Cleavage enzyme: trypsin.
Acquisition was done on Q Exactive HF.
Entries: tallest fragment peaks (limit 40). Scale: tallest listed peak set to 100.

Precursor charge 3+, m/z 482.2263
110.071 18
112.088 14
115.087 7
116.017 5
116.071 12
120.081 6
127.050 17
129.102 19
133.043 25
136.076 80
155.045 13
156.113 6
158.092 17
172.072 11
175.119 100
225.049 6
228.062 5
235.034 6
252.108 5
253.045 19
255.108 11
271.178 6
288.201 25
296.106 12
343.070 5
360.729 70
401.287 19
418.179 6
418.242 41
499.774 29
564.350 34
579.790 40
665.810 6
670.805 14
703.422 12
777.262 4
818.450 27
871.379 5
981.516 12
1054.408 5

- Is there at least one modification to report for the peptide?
  Yes, the peptide has carbamidomethylation on C4.

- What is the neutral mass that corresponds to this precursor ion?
  First m/z − 1.00728, then × 3: 1443.657 Da.

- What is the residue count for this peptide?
  Length: 11 residues.

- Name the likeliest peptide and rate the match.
  #1 NGDC(cam)YDRYLIR	0.99

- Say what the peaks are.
  y1 at 175.12 | y2 at 288.20 | y3 at 401.29 | y4 at 564.35 | y5^2 at 360.73 | y6^2 at 418.24 | y7^2 at 499.77 | y8^2 at 579.79 | y10^2 at 665.81 | b2 at 172.07 | y1-NH3 at 158.09 | y2-NH3 at 271.18 | y5-NH3 at 703.42 | y6-NH3 at 818.45 | y7-NH3 at 981.52 | b2-NH3 at 155.05 | imm(R-NH3) at 112.09 | imm(C(cam)) at 133.04 | imm(Y) at 136.08

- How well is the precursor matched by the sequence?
  Calc. m/z 482.2261, error +0.4 ppm.

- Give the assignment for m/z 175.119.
  m/z 175.119: y1, the last residue (R), charge 1+.

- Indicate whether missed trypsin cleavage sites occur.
  Yes: after R7 (1 in all).

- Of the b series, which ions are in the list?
  b2.